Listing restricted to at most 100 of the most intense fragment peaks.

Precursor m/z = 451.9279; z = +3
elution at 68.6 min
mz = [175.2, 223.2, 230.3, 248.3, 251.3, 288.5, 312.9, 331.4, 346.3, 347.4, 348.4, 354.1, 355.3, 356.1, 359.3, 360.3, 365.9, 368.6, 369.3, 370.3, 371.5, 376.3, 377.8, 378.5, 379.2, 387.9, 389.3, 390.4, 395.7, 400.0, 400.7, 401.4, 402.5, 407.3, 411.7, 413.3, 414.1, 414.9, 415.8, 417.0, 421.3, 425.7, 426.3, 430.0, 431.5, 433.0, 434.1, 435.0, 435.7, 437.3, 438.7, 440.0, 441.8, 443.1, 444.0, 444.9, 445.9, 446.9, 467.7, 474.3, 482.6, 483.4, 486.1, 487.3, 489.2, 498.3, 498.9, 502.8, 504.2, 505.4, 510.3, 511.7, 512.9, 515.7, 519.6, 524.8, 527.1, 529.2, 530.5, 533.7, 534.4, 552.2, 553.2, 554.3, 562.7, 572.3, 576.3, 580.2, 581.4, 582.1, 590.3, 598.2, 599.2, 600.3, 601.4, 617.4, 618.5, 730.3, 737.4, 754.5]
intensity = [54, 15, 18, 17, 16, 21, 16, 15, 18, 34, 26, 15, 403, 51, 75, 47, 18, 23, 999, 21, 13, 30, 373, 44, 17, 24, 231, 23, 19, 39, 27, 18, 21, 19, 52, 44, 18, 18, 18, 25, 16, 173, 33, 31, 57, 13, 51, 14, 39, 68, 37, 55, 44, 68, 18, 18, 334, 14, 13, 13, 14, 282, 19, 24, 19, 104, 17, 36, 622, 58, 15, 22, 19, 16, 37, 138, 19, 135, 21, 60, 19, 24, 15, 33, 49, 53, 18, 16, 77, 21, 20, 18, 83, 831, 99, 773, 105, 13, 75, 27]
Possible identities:
  [TMT6plex]-ELGAHLDTIR 0.99
PTMs: a TMT 6/10/11-plex tag on the N-terminus
Elemental formula: C56[13C]4H101N16[15N]O18
Calculated mass: 1352.7615 Da
Error: +0.3 ppm
Explained intensity: 68%
Bond coverage: 8 of 9
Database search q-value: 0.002
Protein match: Vault protein inter-alpha-trypsin domain (PAPYR_5583, A0ABQ8ULP1)
Location: 143-152
Neutral mass: 1352.762 Da
Peak annotations:
y1: 175.2
b5^2: 369.3
y6^2: 377.8
y3: 389.3
y3 13C: 390.4
y7^2: 413.3
b6^2: 425.7
y8^2: 441.8
parent-H2O^3: 445.9
b7^2: 483.4
y4-NH3: 487.3
y9^2: 498.3
y4: 504.2
y4 13C: 505.4
b8-H2O^2: 524.8
b3: 529.2
b4: 600.3
b4 13C: 601.4
y5: 617.4
y5 13C: 618.5
b5: 737.4
y6: 754.5

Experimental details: The analysed material came from Paratrimastix pyriformis. The sample: material: cells; tmt channels: differential centrifugation subcellular fractions (LOPIT). Peptides were generated by digestion with trypsin. Acquisition details: instrument Orbitrap Fusion, fragmentation CID. Expect fragment mass errors of up to 0.5 m/z.